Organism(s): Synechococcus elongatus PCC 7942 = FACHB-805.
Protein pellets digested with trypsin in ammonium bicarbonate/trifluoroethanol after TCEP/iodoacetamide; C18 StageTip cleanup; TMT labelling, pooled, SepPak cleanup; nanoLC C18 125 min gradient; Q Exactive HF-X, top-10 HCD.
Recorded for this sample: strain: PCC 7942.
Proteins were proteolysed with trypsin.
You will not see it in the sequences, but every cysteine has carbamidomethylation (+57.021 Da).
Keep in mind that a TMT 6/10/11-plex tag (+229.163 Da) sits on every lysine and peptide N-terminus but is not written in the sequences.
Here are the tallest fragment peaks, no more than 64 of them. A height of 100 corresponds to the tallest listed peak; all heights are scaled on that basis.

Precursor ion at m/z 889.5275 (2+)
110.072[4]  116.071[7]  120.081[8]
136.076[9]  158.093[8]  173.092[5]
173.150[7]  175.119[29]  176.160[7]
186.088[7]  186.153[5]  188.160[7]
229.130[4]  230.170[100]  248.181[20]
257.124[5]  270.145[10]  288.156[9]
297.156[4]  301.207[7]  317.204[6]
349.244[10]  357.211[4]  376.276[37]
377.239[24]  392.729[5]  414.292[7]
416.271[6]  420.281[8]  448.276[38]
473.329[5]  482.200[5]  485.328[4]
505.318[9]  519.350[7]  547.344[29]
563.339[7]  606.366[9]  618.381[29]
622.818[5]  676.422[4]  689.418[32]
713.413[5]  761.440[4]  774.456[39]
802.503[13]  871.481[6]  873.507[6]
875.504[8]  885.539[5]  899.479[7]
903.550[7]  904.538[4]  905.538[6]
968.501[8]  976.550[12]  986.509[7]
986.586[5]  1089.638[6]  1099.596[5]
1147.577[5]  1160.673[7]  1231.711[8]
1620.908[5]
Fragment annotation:
ion	m/z
imm. F	120.081
internal-AT	173.092
whole tag	230.170
internal-TPA	270.145
a1+	349.244
internal-AALT	357.211
y1+	376.276
b1+	377.239
a2+	420.281
b2+	448.276
y2+	505.318
a3+	519.350
b3+	547.344
y3+	606.366
b4+	618.381
b5+	689.418
y5+	774.456
b6+	802.503
y6+	875.504
b7-H2O+	885.539
b7+	903.550
y7+	976.550
b8-H2O+	986.586
y8+	1089.638
y9+	1160.673
y10+	1231.711
Interpretation: FAVAALTTPATEK
Probability: 0.99
Mods: only the fixed ones
Theoretical neutral mass: 1777.0391 Da
Precursor mass error: +0.7 ppm
Cleavages seen: 11 of 12
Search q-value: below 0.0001
Precursor neutral mass: 1777.040 Da